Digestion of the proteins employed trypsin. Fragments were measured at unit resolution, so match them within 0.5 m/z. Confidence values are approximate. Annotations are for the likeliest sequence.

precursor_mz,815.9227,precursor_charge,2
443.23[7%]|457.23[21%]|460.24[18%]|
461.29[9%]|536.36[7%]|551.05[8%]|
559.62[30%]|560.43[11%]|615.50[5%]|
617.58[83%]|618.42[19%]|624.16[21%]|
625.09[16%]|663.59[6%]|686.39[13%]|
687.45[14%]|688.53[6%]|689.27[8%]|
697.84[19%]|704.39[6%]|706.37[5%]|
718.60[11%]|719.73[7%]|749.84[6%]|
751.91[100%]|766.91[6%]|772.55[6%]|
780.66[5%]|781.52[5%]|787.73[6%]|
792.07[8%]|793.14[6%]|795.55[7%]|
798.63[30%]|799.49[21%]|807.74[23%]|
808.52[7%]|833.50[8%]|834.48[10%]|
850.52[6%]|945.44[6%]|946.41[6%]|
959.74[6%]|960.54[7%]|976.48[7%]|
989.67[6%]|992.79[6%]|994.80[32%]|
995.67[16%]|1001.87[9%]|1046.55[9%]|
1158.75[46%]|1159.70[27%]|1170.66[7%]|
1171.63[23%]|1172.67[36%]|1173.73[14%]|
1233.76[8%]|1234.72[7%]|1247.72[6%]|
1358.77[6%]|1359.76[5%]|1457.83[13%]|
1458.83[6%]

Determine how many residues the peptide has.
13 residues.

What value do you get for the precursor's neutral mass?
1629.831 Da, from (m/z − 1.00728) × 2.

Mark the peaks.
y3+ = 460.24; y5+ = 686.39; y6+ = 833.50; y7+ = 989.67; y8++ = 559.62; b7+ = 798.63; b8+ = 945.44; b10+ = 1171.63; y3-NH3+ = 443.23; y10-NH3+ = 1358.77; y9++ or b6-H2O+ = 624.16; y10-NH3+ iso1 = 1359.76

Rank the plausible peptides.
AAIEEQRFPEWVR 99%

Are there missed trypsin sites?
1 altogether: after R7.

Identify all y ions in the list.
y3, y5, y6, y7 and y8.

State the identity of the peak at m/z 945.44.
m/z 945.44 is due to b8+, that is, the first 8 residues (AAIEEQRF), charge 1+.

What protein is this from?
Queuine tRNA-ribosyltransferase catalytic subunit 1 (CHLRE_12g558400v5, A0A2K3D5N3), residues 368 to 380.